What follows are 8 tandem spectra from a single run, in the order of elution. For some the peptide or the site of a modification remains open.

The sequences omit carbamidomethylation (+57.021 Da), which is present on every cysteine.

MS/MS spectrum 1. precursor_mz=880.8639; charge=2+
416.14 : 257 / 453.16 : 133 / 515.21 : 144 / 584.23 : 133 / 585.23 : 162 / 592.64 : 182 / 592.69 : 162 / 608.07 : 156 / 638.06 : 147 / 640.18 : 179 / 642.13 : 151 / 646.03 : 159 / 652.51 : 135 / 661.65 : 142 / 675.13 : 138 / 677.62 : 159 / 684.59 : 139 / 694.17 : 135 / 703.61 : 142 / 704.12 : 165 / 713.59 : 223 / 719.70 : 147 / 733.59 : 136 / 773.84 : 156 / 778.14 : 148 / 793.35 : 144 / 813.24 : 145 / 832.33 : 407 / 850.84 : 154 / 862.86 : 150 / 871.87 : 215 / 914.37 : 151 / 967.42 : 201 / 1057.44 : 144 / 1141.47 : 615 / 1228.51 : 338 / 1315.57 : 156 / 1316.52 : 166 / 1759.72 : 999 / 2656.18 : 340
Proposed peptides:
  VDGSSSSSSSSSWEESR (probable)
Precursor mass error: -0.0 ppm
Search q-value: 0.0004
Assignments: y10 1141.47, y11 1228.51, precursor-H2O(2+) 871.87, y8 967.42, y12 1315.57, b6-H2O 515.21, y6 793.35

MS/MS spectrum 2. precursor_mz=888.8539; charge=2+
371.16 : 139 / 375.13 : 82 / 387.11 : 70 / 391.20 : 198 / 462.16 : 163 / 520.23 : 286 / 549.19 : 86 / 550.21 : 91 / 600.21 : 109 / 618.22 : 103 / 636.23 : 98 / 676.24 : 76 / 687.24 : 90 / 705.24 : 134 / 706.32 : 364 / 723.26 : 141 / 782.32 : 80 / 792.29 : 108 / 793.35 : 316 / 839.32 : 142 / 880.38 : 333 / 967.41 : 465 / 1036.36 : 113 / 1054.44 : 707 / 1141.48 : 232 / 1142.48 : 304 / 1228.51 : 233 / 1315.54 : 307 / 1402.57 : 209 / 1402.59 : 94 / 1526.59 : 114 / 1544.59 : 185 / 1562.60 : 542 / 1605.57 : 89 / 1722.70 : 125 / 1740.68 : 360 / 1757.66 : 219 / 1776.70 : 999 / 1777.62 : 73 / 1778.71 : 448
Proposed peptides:
  VDCSSSSSSSSWEESR (secure)
Precursor mass error: +1.6 ppm
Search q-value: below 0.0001
From protein: Ig-like domain-containing protein (A0A8D0DD44)
Protein positions: 24-39
Assignments: precursor 1776.70, y9 1054.44, y14 1562.60, y8 967.41, y5 706.32, y7 880.38, y6 793.35, y12 1315.54, y10 isotope 1142.48, y4 520.23, y11 1228.51, y10 1141.48, y13 1402.57, y3 391.20, y14-H2O 1544.59, b4 462.16, y15(2+) 839.32, b7 723.26, b7-H2O 705.24, b8-H2O 792.29, b6-H2O 618.22, b6 636.23, b5 549.19, b3 375.13

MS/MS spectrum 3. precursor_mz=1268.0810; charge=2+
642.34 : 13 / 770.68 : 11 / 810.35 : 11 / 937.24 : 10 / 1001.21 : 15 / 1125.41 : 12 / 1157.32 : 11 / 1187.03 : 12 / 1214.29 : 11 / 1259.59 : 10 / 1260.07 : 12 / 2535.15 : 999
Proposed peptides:
  VPGTSLSPSTSSSSSSSSSSASSGTSTK (uncertain)
Assignments: precursor 2535.15, b7 642.34, precursor-NH3(2+) 1259.59

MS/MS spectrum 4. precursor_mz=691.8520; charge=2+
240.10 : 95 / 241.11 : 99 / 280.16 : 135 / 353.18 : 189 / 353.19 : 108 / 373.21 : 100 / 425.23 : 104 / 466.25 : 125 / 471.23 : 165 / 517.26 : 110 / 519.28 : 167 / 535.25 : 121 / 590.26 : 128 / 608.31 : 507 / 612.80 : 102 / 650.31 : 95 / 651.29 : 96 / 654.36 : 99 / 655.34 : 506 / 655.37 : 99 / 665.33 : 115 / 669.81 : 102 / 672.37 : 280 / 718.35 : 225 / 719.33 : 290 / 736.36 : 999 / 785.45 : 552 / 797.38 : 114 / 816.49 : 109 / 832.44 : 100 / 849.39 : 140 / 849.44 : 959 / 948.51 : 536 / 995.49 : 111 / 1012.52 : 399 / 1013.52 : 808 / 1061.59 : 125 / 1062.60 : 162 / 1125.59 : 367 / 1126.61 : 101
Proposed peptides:
  EQLYLQM(+15.99)NSLK (secure)
Precursor mass error: -1.2 ppm
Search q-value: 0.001
Assignments: y6 736.36, y7 849.44, y7-CH4SO 785.45, y8-CH4SO 948.51, y5 608.31, y8 1012.52, y9 1125.59, y6-NH3 719.33, y6-CH4SO 672.37, y6-H2O 718.35, b3-H2O 353.18, y8-NH3 995.49, y7(2+) 425.23, y7-NH3 832.44, b2-H2O 240.10

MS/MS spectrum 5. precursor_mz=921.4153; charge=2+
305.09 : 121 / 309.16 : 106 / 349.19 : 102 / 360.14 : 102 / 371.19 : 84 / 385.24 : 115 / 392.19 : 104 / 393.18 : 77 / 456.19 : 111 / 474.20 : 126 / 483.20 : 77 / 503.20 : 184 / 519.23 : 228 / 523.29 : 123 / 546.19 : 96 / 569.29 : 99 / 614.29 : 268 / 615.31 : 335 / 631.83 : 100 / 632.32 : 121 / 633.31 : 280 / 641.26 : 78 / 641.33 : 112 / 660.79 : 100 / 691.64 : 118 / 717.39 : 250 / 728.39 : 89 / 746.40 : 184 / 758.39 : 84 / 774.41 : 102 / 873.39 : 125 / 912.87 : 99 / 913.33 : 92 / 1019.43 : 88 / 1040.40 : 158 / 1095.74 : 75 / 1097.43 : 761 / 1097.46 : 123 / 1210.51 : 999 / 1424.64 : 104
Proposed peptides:
  SGCITIIGGGDTATCCAK (probable)
Precursor mass error: +2.3 ppm
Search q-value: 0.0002
From protein: Phosphoglycerate kinase (pgk1, A0A8C9ZMV5)
Protein positions: 365-382
Assignments: y12 1210.51, y11 1097.43, b6-H2O 614.29, b5 519.23, y10 1040.40, b3 305.09, int. TIIG 385.24, y14 1424.64, y9-H2O(2+) 483.20

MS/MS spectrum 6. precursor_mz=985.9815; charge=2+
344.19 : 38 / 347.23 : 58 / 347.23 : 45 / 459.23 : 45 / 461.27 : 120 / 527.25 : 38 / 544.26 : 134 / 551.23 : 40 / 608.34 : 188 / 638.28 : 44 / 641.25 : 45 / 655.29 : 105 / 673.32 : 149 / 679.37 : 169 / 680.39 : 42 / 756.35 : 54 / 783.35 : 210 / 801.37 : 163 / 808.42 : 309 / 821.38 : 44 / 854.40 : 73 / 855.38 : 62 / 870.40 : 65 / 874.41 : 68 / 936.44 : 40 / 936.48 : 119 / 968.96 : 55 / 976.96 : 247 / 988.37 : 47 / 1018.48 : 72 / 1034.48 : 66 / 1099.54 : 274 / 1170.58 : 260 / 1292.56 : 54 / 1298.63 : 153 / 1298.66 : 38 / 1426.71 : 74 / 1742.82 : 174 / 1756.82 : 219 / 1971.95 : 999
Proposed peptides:
  TIENSQQAYQEAFNISK (secure)
Precursor mass error: +5.2 ppm
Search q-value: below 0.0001
From protein: Tyrosine 3-monooxygenase/tryptophan 5-monooxygenase activation protein, theta polypeptide a (LOC116035636, A0A8C9YLP5)
Protein positions: 141-157
Assignments: y7 808.42, y9 1099.54, y10 1170.58, precursor-H2O(2+) 976.96, y15 1756.82, b7-H2O 783.35, y5 608.34, y6 679.37, b7 801.37, y11 1298.63, b6 673.32, y4 461.27, y8 936.48, b6-H2O 655.29, y12 1426.71, b8-H2O 854.40, y15-NH3(2+) 870.40, b8-NH3 855.38, y3 347.23, b11 1292.56, b5-H2O 527.25

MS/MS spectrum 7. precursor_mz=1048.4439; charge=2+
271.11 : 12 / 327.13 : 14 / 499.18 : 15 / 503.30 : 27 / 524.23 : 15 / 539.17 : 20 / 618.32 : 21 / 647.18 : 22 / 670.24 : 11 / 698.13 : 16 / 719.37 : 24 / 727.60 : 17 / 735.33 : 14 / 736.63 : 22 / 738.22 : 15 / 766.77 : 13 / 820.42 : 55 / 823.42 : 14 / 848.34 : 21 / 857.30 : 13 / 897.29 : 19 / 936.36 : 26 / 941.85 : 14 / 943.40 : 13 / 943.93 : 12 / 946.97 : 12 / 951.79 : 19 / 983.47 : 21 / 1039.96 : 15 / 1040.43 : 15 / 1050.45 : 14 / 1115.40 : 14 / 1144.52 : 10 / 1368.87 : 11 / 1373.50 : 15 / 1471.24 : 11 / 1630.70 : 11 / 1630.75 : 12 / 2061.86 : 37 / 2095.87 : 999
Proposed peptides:
  NPDGDGGGPWCYTTDINTR (probable)
Precursor mass error: +1.5 ppm
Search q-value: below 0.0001
From protein: Plasminogen (plg, A0A8C9ZS97)
Protein positions: 154-172
Assignments: precursor 2095.87, y7 820.42, y4 503.30, b10-NH3 936.36, y6 719.37, y8 983.47, y5 618.32, b6-NH3 539.17, b5 499.18, b3 327.13, b8 670.24

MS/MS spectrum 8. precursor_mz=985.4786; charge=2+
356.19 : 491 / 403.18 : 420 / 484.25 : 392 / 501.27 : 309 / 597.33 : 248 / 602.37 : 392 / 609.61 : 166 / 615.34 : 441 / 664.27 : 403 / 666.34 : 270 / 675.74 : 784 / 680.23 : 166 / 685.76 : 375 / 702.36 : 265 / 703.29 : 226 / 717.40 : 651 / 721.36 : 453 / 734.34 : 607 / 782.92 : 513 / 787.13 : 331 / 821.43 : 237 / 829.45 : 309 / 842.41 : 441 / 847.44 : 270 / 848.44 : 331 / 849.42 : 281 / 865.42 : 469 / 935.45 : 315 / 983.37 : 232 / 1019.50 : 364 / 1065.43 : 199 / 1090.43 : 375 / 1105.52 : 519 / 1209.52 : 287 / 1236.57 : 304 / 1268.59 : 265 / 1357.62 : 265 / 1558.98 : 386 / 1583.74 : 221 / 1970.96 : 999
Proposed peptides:
  VSTVDLSYSGNMDQNLVK (probable)
Precursor mass error: -1.8 ppm
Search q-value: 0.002
From protein: Coagulation factor VIII-like (f8, A0A8C9ZK44)
Protein positions: 928-945
Assignments: y10 1105.52, int. QNL 356.19, b8 865.42, b6 615.34, b5-H2O 484.25, b12-H2O 1236.57, y7 847.44, b7 702.36, y11 1268.59, b6-H2O 597.33, y14 1583.74

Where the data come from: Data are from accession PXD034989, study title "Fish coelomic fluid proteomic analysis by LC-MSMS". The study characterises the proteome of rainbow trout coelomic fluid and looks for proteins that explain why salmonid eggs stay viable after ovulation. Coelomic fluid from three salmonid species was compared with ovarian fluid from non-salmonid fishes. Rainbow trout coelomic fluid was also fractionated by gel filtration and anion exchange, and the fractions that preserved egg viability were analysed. Protease: trypsin. Run on timsTOF Pro.